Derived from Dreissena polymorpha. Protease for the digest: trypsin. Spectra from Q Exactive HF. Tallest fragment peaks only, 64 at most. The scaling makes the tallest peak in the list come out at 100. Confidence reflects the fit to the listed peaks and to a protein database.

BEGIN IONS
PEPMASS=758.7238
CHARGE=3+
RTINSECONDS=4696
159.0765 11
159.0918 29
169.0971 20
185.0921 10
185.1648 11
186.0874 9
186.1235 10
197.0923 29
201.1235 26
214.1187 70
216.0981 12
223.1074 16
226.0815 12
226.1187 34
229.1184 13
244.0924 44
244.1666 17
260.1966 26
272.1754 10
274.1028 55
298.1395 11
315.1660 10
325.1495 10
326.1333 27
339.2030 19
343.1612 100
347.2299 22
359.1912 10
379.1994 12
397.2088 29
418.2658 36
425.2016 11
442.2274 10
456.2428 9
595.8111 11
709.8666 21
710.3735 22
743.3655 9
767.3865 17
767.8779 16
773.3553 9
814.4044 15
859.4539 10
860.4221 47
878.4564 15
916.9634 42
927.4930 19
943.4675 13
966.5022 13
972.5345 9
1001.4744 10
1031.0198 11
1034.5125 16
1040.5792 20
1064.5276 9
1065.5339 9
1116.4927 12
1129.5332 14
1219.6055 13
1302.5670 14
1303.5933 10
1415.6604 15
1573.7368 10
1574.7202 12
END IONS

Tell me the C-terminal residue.
It is lysine (K).

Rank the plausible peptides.
VNEVLWDLDRPFEQDASLK
Match probability: 90%
Close rivals: -

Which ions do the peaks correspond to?
260.20: y2; 347.23: y3; 418.27: y4; 1034.51: y9; 595.81: y10^2; 709.87: y12^2; 767.39: y13^2; 860.42: y14^2; 916.96: y15^2; 966.50: y16^2; 1031.02: y17^2; 214.12: b2; 343.16: b3; 442.23: b4; 1064.53: b18^2; 201.12: y4-NH3^2; 197.09: b2-NH3; 325.15: b3-H2O; 326.13: b3-NH3; 425.20: b4-NH3; 186.12: a2; 315.17: a3; 159.08: int(AS); 216.10: int(NE-CO); 226.08: int(NE-H2O); 229.12: int(EV); 244.09: int(NE); 274.10: int(DAS); 456.24: int(NEVL); 159.09: imm. W; 710.37: y12^2 isotope

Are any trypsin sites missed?
No site was missed.

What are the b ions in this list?
b2, b3, b4 and b18.

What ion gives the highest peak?
m/z 343.1612 = b3; the first 3 residues (VNE), charge 1+.

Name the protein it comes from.
threonine--tRNA ligase (DPMN_048285, A0A9D4DAY6), residues 97 to 115.